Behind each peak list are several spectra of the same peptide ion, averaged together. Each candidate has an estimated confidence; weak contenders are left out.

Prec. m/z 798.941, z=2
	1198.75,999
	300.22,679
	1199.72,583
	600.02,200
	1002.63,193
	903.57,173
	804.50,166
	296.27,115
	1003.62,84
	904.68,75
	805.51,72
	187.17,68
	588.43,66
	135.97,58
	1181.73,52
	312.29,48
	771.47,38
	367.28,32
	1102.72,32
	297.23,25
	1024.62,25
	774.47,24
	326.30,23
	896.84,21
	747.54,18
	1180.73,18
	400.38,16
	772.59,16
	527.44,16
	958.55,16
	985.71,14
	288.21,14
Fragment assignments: y2 at 312.29, y4 at 588.43, y6 at 804.50, y7 at 903.57, y8 at 1002.63, y10 at 1198.75, y10++ at 600.02, b3 at 300.22, y10-H2O at 1180.73, y10-NH3 at 1181.73, y6 isotope at 805.51, y7 isotope at 904.68, y8 isotope at 1003.62, y10 isotope at 1199.72
Likeliest peptide: DLAVPVVVSEYLHR
Confidence: very strong, 98%
Alternatives: nothing close
Elemental formula: C73H117N19O21 | Monoisotopic mass: 1595.8671 Da | Intensity explained: 86%

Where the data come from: Organism of origin: Zea mays. Fragmented by HCD. Fragment tolerance: 0.5 m/z.